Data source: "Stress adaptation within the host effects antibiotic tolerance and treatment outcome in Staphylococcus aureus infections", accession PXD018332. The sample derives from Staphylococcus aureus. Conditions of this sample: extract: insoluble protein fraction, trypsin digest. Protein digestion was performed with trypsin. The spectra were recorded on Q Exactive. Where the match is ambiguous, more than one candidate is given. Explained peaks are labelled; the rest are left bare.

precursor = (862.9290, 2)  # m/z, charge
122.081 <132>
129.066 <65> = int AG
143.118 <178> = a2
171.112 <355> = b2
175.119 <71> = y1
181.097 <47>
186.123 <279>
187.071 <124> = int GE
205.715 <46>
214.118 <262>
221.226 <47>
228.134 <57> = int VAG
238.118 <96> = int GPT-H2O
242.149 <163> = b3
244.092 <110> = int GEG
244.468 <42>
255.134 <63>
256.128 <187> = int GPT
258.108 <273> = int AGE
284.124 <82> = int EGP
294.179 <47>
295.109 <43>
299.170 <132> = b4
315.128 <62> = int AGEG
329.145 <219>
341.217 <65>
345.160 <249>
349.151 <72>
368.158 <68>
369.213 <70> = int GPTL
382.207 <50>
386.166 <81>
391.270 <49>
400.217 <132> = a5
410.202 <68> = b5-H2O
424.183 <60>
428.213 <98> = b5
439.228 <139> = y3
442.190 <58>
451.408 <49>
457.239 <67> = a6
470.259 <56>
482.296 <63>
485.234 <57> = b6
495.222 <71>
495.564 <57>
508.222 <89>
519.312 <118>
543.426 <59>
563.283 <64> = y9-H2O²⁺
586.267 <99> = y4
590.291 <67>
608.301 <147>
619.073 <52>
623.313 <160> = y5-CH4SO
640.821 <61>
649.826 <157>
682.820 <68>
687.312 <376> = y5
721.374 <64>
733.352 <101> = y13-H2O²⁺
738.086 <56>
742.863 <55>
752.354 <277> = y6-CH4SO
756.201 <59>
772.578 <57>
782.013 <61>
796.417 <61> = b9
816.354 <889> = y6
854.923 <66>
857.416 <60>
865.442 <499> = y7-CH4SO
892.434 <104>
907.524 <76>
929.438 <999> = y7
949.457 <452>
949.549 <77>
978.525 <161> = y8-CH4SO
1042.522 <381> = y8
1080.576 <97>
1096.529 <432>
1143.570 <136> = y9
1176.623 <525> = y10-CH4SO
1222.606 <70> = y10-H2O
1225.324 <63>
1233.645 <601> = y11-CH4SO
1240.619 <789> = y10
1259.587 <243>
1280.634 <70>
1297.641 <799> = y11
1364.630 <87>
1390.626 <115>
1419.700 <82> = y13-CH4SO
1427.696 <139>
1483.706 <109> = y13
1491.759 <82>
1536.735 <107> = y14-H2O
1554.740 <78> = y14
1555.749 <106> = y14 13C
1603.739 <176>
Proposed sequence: AVAGEGPTLIETM[+15.9949]TYR - 99%
Modifications: oxidation on M13 | Chemical formula: C74H121N19O26S | Calculated mass: 1723.8451 Da | Matched intensity: 63% | Bonds covered: 13 of 15 | Protein: Pyruvate dehydrogenase E1 component subunit alpha (pdhA, P60089) | Organism: Staphylococcus aureus | Precursor neutral mass: 1723.843 Da